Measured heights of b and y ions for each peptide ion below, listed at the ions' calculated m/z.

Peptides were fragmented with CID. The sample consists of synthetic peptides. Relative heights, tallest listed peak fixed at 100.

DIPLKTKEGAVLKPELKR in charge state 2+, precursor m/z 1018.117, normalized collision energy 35
326.17 : 2 (b3) / 416.30 : 4 (y3) / 439.26 : 2 (b4) /
642.39 : 36 (y5) / 668.40 : 6 (b6) / 684.42 : 2 (y12²⁺) /
697.42 : 4 (b13²⁺) / 734.95 : 5 (y13²⁺) / 770.49 : 19 (y6) /
796.49 : 4 (b7) / 798.99 : 10 (y14²⁺) / 810.47 : 2 (b15²⁺) /
855.54 : 3 (y15²⁺) / 883.57 : 23 (y7) / 904.06 : 100 (y16²⁺) /
925.54 : 7 (b8) / 931.06 : 3 (b17²⁺) / 960.60 : 91 (y17²⁺) /
982.64 : 18 (y8) / 1053.68 : 9 (y9) / 1110.70 : 40 (y10) /
1152.66 : 12 (b11) / 1239.74 : 27 (y11) / 1265.75 : 13 (b12) /
1367.84 : 19 (y12) / 1393.84 : 17 (b13) / 1468.88 : 26 (y13) /
1596.98 : 3 (y14) / 1619.94 : 3 (b15) / 1861.12 : 10 (b17)

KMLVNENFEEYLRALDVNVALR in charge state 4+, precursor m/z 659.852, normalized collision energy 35
229.66 : 2 (y4²⁺) / 286.68 : 5 (y5²⁺) / 288.20 : 8 (y2) /
336.21 : 5 (y6²⁺) / 358.19 : 2 (b6²⁺) / 359.24 : 55 (y3) /
373.23 : 3 (b3) / 393.73 : 4 (y7²⁺) / 415.22 : 3 (b7²⁺) /
450.27 : 2 (y8²⁺) / 458.31 : 28 (y4) / 468.28 : 2 (y12³⁺) /
472.30 : 12 (b4) / 488.75 : 15 (b8²⁺) / 511.29 : 2 (y13³⁺) /
553.27 : 14 (b9²⁺) / 554.31 : 6 (y14³⁺) / 556.28 : 22 (b13³⁺) /
563.84 : 11 (y10²⁺) / 572.35 : 45 (y5) / 579.96 : 7 (b14³⁺) /
586.34 : 3 (b5) / 603.33 : 11 (y15³⁺) / 617.79 : 19 (b10²⁺) /
620.38 : 22 (y11²⁺) / 641.34 : 8 (y16³⁺) / 671.42 : 8 (y6) /
684.36 : 2 (y17³⁺) / 689.02 : 12 (b17³⁺) / 699.32 : 9 (b11²⁺) /
701.91 : 36 (y12²⁺) / 715.38 : 5 (b6) / 722.37 : 6 (y18³⁺) /
727.03 : 17 (b18³⁺) / 755.87 : 6 (b12²⁺) / 760.06 : 98 (b19³⁺) /
766.43 : 54 (y13²⁺) / 783.74 : 18 (b20³⁺) / 786.45 : 33 (y7) /
793.09 : 2 (y20³⁺) / 829.42 : 9 (b7) / 830.95 : 50 (y14²⁺) /
833.92 : 16 (b13²⁺) / 836.77 : 4 (y21³⁺) / 869.44 : 65 (b14²⁺) /
899.53 : 1 (y8) / 904.49 : 11 (y15²⁺) / 925.98 : 50 (b15²⁺) /
961.51 : 4 (y16²⁺) / 970.57 : 1 (y9) / 976.49 : 8 (b8) /
983.49 : 100 (b16²⁺) / 1026.03 : 2 (y17²⁺) / 1033.02 : 30 (b17²⁺) /
1083.05 : 1 (y18²⁺) / 1090.05 : 63 (b18²⁺) / 1105.53 : 3 (b9) /
1175.10 : 2 (b20²⁺) / 1234.58 : 1 (b10)

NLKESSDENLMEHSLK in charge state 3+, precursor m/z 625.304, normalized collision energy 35
228.13 : 4 (b2) / 260.20 : 2 (y2) / 347.23 : 7 (y3) /
356.23 : 2 (b3) / 372.69 : 8 (y6²⁺) / 429.23 : 7 (y7²⁺) /
452.21 : 5 (b8²⁺) / 484.29 : 12 (y4) / 485.27 : 6 (b4) /
486.25 : 21 (y8²⁺) / 509.23 : 11 (b9²⁺) / 550.77 : 14 (y9²⁺) /
565.77 : 14 (b10²⁺) / 572.30 : 5 (b5) / 608.29 : 15 (y10²⁺) /
613.33 : 68 (y5) / 651.80 : 3 (y11²⁺) / 659.34 : 2 (b6) /
695.32 : 19 (y12²⁺) / 744.37 : 54 (y6) / 759.84 : 54 (y13²⁺) /
764.34 : 9 (b13²⁺) / 774.36 : 10 (b7) / 807.86 : 5 (b14²⁺) /
823.89 : 100 (y14²⁺) / 857.45 : 12 (y7) / 864.40 : 15 (b15²⁺) /
880.43 : 6 (y15²⁺) / 903.41 : 12 (b8) / 971.50 : 6 (y8) /
1017.45 : 16 (b9) / 1130.53 : 5 (b10)

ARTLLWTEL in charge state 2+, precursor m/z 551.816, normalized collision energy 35
228.15 : 3 (b2) / 261.14 : 16 (y2) / 329.19 : 2 (b3) /
362.19 : 56 (y3) / 371.22 : 1 (b6²⁺) / 421.75 : 8 (b7²⁺) /
442.28 : 20 (b4) / 486.27 : 94 (b8²⁺) / 555.36 : 3 (b5) /
661.36 : 10 (y5) / 741.44 : 100 (b6) / 842.49 : 42 (b7) /
875.49 : 3 (y7) / 971.53 : 38 (b8)

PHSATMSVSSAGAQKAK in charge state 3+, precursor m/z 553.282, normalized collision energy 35
218.15 : 1 (y2) / 235.12 : 29 (b2) / 337.20 : 2 (y7²⁺) /
346.24 : 1 (y3) / 380.72 : 5 (y8²⁺) / 393.19 : 4 (b4) /
406.19 : 2 (b8²⁺) / 424.24 : 11 (y9²⁺) / 449.71 : 2 (b9²⁺) /
473.77 : 2 (y10²⁺) / 474.30 : 4 (y4) / 493.22 : 1 (b10²⁺) /
494.24 : 4 (b5) / 517.29 : 4 (y11²⁺) / 528.74 : 2 (b11²⁺) /
545.34 : 4 (y5) / 582.81 : 2 (y12²⁺) / 602.36 : 22 (y6) /
625.28 : 1 (b6) / 633.33 : 4 (y13²⁺) / 668.85 : 11 (y14²⁺) /
673.40 : 10 (y7) / 712.31 : 100 (b7) / 720.85 : 2 (b15²⁺) /
756.37 : 8 (b16²⁺) / 760.43 : 9 (y8) / 780.89 : 11 (y16²⁺) /
811.38 : 2 (b8) / 847.46 : 11 (y9)

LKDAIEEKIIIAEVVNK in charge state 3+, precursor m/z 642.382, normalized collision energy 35
242.19 : 3 (b2) / 261.16 : 19 (y2) / 271.17 : 1 (b5²⁺) /
294.67 : 1 (y5²⁺) / 330.19 : 2 (y6²⁺) / 335.69 : 3 (b6²⁺) /
357.21 : 3 (b3) / 360.22 : 13 (y3) / 386.73 : 6 (y7²⁺) /
400.21 : 5 (b7²⁺) / 428.25 : 3 (b4) / 443.27 : 8 (y8²⁺) /
459.29 : 34 (y4) / 464.26 : 16 (b8²⁺) / 499.82 : 7 (y9²⁺) /
520.80 : 71 (b9²⁺) / 541.33 : 8 (b5) / 563.86 : 31 (y10²⁺) /
577.34 : 96 (b10²⁺) / 588.34 : 51 (y5) / 628.38 : 12 (y11²⁺) /
633.89 : 63 (b11²⁺) / 659.37 : 83 (y6) / 669.41 : 78 (b12²⁺) /
692.91 : 3 (y12²⁺) / 733.93 : 29 (b13²⁺) / 749.45 : 5 (y13²⁺) /
772.46 : 100 (y7) / 783.46 : 34 (b14²⁺) / 784.97 : 13 (y14²⁺) /
799.42 : 10 (b7) / 833.00 : 38 (b15²⁺) / 842.48 : 10 (y15²⁺) /
885.54 : 39 (y8) / 890.02 : 20 (b16²⁺) / 906.53 : 7 (y16²⁺) /
927.51 : 13 (b8) / 998.62 : 5 (y9) / 1040.60 : 24 (b9) /
1153.68 : 7 (b10)

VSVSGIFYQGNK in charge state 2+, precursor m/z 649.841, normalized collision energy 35
187.11 : 2 (b2) / 261.16 : 4 (y2) / 286.18 : 2 (b3) /
318.18 : 18 (y3) / 373.21 : 10 (b4) / 430.23 : 4 (b5) /
446.24 : 16 (y4) / 507.26 : 7 (y9²⁺) / 543.31 : 27 (b6) /
556.79 : 52 (y10²⁺) / 600.31 : 8 (y11²⁺) / 609.30 : 53 (y5) /
690.38 : 10 (b7) / 756.37 : 100 (y6) / 853.45 : 8 (b8) /
869.45 : 25 (y7) / 926.47 : 57 (y8) / 981.50 : 16 (b9) /
1013.51 : 69 (y9) / 1038.53 : 5 (b10) / 1112.57 : 16 (y10) /
1152.57 : 7 (b11) / 1199.61 : 4 (y11)

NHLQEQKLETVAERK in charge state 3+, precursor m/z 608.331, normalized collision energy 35
216.63 : 2 (y3²⁺) / 252.11 : 21 (b2) / 301.68 : 3 (y5²⁺) /
303.21 : 7 (y2) / 311.65 : 2 (b5²⁺) / 352.21 : 3 (y6²⁺) /
365.19 : 15 (b3) / 375.68 : 2 (b6²⁺) / 432.26 : 4 (y3) /
473.27 : 11 (y8²⁺) / 493.25 : 5 (b4) / 496.27 : 10 (b8²⁺) /
503.29 : 21 (y4) / 537.32 : 7 (y9²⁺) / 560.79 : 18 (b9²⁺) /
601.35 : 16 (y10²⁺) / 602.36 : 90 (y5) / 622.29 : 5 (b5) /
660.85 : 6 (b11²⁺) / 665.87 : 10 (y11²⁺) / 696.37 : 3 (b12²⁺) /
703.41 : 26 (y6) / 729.90 : 26 (y12²⁺) / 750.35 : 12 (b6) /
760.89 : 8 (b13²⁺) / 786.44 : 100 (y13²⁺) / 832.45 : 23 (y7) /
838.94 : 8 (b14²⁺) / 854.97 : 2 (y14²⁺) / 878.45 : 6 (b7) /
945.54 : 12 (y8) / 1073.63 : 2 (y9)

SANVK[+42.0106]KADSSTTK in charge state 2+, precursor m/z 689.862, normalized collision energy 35
248.16 : 12 (y2) / 273.12 : 15 (b3) / 349.21 : 7 (y3) /
355.17 : 4 (y7²⁺) / 372.19 : 24 (b4) / 428.73 : 2 (b8²⁺) /
436.24 : 12 (y4) / 504.27 : 16 (y9²⁺) / 515.76 : 3 (b10²⁺) /
523.27 : 94 (y5) / 542.29 : 38 (b5) / 553.81 : 23 (y10²⁺) /
566.29 : 3 (b11²⁺) / 610.83 : 58 (y11²⁺) / 616.81 : 5 (b12²⁺) /
638.30 : 36 (y6) / 646.35 : 6 (y12²⁺) / 670.39 : 7 (b6) /
709.34 : 84 (y7) / 741.43 : 13 (b7) / 837.43 : 83 (y8) /
856.45 : 100 (b8) / 943.48 : 7 (b9) / 1007.54 : 83 (y9) /
1030.52 : 5 (b10) / 1106.61 : 16 (y10) / 1131.56 : 4 (b11) /
1220.65 : 2 (y11) / 1232.61 : 9 (b12)

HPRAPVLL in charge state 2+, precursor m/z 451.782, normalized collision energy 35
132.10 : 3 (y1) / 231.63 : 1 (b4²⁺) / 235.12 : 12 (b2) /
245.19 : 7 (y2) / 329.69 : 12 (b6²⁺) / 334.73 : 1 (y6²⁺) /
383.25 : 7 (y7²⁺) / 386.23 : 100 (b7²⁺) / 391.22 : 3 (b3) /
441.31 : 2 (y4) / 462.26 : 1 (b4) / 512.34 : 2 (y5) /
559.31 : 2 (b5) / 658.38 : 18 (b6) / 668.45 : 18 (y6) /
765.50 : 41 (y7) / 771.46 : 13 (b7)

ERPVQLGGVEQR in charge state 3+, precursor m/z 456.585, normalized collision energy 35
175.12 : 4 (y1) / 216.61 : 2 (y3²⁺) / 241.64 : 2 (b4²⁺) /
266.15 : 11 (y4²⁺) / 286.15 : 5 (b2) / 294.66 : 20 (y5²⁺) /
303.18 : 14 (y2) / 305.67 : 47 (b5²⁺) / 323.17 : 47 (y6²⁺) /
362.21 : 74 (b6²⁺) / 379.71 : 45 (y7²⁺) / 383.20 : 4 (b3) /
390.72 : 100 (b7²⁺) / 419.23 : 25 (b8²⁺) / 432.22 : 84 (y3) /
443.74 : 6 (y8²⁺) / 468.77 : 68 (b9²⁺) / 482.27 : 5 (b4) /
531.29 : 17 (y4) / 533.29 : 21 (b10²⁺) / 541.80 : 9 (y10²⁺) /
588.31 : 83 (y5) / 597.32 : 11 (b11²⁺) / 610.33 : 41 (b5) /
619.85 : 5 (y11²⁺) / 645.33 : 86 (y6) / 723.41 : 20 (b6) /
758.42 : 42 (y7) / 780.44 : 10 (b7) / 837.46 : 6 (b8)

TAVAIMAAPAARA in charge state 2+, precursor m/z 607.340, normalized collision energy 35
246.16 : 4 (y2) / 272.16 : 1 (b3) / 317.19 : 2 (y3) /
343.20 : 11 (b4) / 388.23 : 2 (y4) / 436.24 : 2 (y9²⁺) /
456.28 : 19 (b5) / 471.76 : 5 (y10²⁺) / 485.28 : 100 (y5) /
521.30 : 3 (y11²⁺) / 556.32 : 58 (y6) / 562.82 : 57 (b12²⁺) /
587.32 : 19 (b6) / 627.36 : 37 (y7) / 658.36 : 30 (b7) /
729.40 : 63 (b8) / 758.40 : 38 (y8) / 826.45 : 2 (b9) /
871.48 : 23 (y9) / 897.49 : 2 (b10) / 968.52 : 7 (b11) /
1041.59 : 1 (y11)